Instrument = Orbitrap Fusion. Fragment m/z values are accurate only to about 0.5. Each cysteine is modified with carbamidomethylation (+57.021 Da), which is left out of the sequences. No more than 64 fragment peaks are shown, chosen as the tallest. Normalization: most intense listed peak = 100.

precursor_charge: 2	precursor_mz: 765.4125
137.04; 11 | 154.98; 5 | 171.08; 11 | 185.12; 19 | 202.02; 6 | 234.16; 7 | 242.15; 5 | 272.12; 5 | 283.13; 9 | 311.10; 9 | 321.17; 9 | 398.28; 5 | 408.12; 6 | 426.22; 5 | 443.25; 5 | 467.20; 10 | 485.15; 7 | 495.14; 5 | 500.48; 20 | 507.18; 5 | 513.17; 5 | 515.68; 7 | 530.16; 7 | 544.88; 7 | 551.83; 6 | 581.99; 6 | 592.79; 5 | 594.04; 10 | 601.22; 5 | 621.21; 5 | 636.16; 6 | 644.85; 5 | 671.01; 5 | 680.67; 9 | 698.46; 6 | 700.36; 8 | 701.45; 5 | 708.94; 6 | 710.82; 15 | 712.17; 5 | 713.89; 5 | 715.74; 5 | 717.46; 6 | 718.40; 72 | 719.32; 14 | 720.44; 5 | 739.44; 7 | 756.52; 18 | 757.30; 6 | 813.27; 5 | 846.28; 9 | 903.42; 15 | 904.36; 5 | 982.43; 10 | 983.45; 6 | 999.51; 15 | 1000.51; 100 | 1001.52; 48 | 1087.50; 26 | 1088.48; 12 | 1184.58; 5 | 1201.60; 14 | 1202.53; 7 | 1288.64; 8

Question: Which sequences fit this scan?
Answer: LGASNSPGQPNSVK[Label:13C(6)15N(2)]R[Label:13C(6)15N(4)]
Est. probability: 0.99
Alternatives: -

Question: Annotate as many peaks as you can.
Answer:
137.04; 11 [none] | 154.98; 5 [none] | 171.08; 11 [b_2] | 185.12; 19 [y_1] | 202.02; 6 [none] | 234.16; 7 [none] | 242.15; 5 [b_3] | 272.12; 5 [none] | 283.13; 9 [none] | 311.10; 9 [b_4-H2O] | 321.17; 9 [y_2] | 398.28; 5 [none] | 408.12; 6 [none] | 426.22; 5 [b_5-NH3] | 443.25; 5 [b_5] | 467.20; 10 [none] | 485.15; 7 [none] | 495.14; 5 [none] | 500.48; 20 [none] | 507.18; 5 [y_4] | 513.17; 5 [b_6-NH3] | 515.68; 7 [none] | 530.16; 7 [b_6] | 544.88; 7 [none] | 551.83; 6 [none] | 581.99; 6 [none] | 592.79; 5 [none] | 594.04; 10 [none] | 601.22; 5 [y_11++] | 621.21; 5 [y_5] | 636.16; 6 [none] | 644.85; 5 [y_12++] | 671.01; 5 [none] | 680.67; 9 [y_13++] | 698.46; 6 [none] | 700.36; 8 [y_6-H2O] | 701.45; 5 [none] | 708.94; 6 [y_14++] | 710.82; 15 [none] | 712.17; 5 [none] | 713.89; 5 [none] | 715.74; 5 [none] | 717.46; 6 [none] | 718.40; 72 [y_6] | 719.32; 14 [y_6 iso1] | 720.44; 5 [none] | 739.44; 7 [none] | 756.52; 18 [parent-H2O++] | 757.30; 6 [none] | 813.27; 5 [none] | 846.28; 9 [y_7] | 903.42; 15 [y_8] | 904.36; 5 [y_8 iso1] | 982.43; 10 [y_9-H2O] | 983.45; 6 [none] | 999.51; 15 [none] | 1000.51; 100 [y_9] | 1001.52; 48 [y_9 iso1] | 1087.50; 26 [y_10] | 1088.48; 12 [y_10 iso1] | 1184.58; 5 [y_11-NH3] | 1201.60; 14 [y_11] | 1202.53; 7 [y_11 iso1] | 1288.64; 8 [y_12]

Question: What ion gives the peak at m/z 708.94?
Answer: The identity of the m/z 708.94 peak is y_14++: the last 14 residues (GASNSPGQPNSVKR), charge 2+.

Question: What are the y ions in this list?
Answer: y1, y2, y4, y5, y6, y7, y8, y9, y10, y11, y12, y13 and y14.

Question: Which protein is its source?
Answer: RNA-binding protein 25 (RBM25, P49756), residues 672 to 686.

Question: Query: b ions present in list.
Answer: b2, b3, b5 and b6.